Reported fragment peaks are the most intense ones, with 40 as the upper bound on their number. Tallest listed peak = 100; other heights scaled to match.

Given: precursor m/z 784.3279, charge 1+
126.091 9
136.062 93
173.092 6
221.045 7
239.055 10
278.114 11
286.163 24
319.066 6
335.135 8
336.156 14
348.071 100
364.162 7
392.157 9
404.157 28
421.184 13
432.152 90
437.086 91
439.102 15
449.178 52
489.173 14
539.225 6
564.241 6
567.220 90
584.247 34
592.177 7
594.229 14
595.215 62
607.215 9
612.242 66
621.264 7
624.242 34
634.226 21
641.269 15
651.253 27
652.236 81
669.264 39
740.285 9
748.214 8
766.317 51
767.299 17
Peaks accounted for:
432.152  b5-NH3
652.236  b7-NH3
612.242  b6
595.215  b6-NH3
449.178  b5
766.317  p-H2O
669.264  b7
584.247  a6
651.253  b7-H2O
767.299  p-NH3
641.269  a7
594.229  b6-H2O
336.156  y3
421.184  a5
278.114  b3
392.157  int(GGNY)
335.135  b4
621.264  y7
173.092  y2
564.241  y6
Candidate sequences: {"YGGGNYGP": 0.65, "GGYGGGYGP": 0.35}

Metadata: The sample is from Homo sapiens. Conditions of this sample: strain: A375; material: melanoma cells; extract: MHC class I immunopeptides (mild acid elution); method: Orbitrap Astral, data dependent acquisition. A protease was not used on the sample before the peptides were measured. Dissociation method: HCD.